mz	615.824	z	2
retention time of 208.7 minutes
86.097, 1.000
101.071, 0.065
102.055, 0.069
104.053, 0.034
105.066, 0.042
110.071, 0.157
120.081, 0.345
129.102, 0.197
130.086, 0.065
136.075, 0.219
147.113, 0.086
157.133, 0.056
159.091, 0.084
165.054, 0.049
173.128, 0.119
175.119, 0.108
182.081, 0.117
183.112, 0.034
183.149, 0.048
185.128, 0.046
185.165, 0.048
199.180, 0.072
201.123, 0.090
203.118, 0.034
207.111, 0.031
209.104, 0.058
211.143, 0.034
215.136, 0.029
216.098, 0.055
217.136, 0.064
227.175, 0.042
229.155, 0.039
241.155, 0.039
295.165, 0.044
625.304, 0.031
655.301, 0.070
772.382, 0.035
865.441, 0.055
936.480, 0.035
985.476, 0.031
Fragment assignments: 182.081 y1 +Y, 295.165 y2 +L, 655.301 b8, 865.441 b10 +PL, 936.480 b11 +A, 216.098 SAG internal, 86.097 Imm-L/I, 136.075 Imm-Y
Shortlist: {"APSAGVDGPLALY": "medium"}
Neutral mass: 1229.633 Da

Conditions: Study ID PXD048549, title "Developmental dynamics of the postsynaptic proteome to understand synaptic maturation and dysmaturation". Organisms in this study: Callithrix jacchus and Mus musculus. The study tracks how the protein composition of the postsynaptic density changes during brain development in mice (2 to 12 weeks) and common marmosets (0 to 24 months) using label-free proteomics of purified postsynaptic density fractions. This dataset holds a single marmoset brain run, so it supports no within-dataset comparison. Postsynaptic density purified by differential and sucrose gradient centrifugation; reduction, carboxymethylation, desalting, trypsin digestion; nano-LC C18 250 min gradient on Q Exactive HF-X, positive mode, top-10 data-dependent acquisition, label-free quantification. Recorded for this sample: health: normal; time: adult; extract: postsynaptic density fraction. enzyme=trypsin. The measurements used Q Exactive HF-X as the mass spectrometer and HCD for fragmentation.